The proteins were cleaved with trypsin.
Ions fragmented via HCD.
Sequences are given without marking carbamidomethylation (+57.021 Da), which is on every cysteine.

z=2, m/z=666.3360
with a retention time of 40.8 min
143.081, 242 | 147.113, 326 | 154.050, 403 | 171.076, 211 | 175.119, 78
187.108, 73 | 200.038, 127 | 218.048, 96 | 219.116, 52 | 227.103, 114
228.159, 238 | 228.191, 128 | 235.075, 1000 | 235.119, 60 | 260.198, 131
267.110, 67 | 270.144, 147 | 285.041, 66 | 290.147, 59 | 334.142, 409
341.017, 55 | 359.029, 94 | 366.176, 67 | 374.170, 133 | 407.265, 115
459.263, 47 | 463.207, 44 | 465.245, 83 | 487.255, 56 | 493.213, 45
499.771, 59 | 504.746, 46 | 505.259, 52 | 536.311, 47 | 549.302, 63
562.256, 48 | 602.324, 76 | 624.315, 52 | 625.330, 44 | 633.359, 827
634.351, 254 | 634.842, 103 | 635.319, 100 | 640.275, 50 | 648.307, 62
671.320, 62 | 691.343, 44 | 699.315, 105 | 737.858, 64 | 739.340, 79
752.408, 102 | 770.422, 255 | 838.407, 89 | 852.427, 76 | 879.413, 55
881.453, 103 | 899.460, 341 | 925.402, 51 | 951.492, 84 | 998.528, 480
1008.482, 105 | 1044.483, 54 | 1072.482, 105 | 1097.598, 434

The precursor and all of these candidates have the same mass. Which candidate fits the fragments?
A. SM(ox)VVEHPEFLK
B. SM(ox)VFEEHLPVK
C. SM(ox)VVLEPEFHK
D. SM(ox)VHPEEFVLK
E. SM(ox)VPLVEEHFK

Answer: A (SM(ox)VVEHPEFLK).

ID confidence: 99%
Identified fragments: y1 (147.113); b2-64 (171.076); internal PE (227.103); b2 (235.075); internal HP (235.119); y2 (260.198); internal EH (267.110); b3-64 (270.144); b3 (334.142); internal VEH (366.176); internal PEF (374.170); y3 (407.265); b8^2+ (463.207); internal VVEH (465.245); internal PEFL (487.255); y8^2+ (499.771); y4 (536.311); y9^2+ (549.302); b5 (562.256); y5 (633.359); b6-64 (635.319); a6 (671.320); b6 (699.315); y6-18 (752.408); y6 (770.422); y7-18 (881.453); y7 (899.460); b8 (925.402); y8 (998.528); b9-64 (1008.482); a9 (1044.483); b9 (1072.482); y9 (1097.598)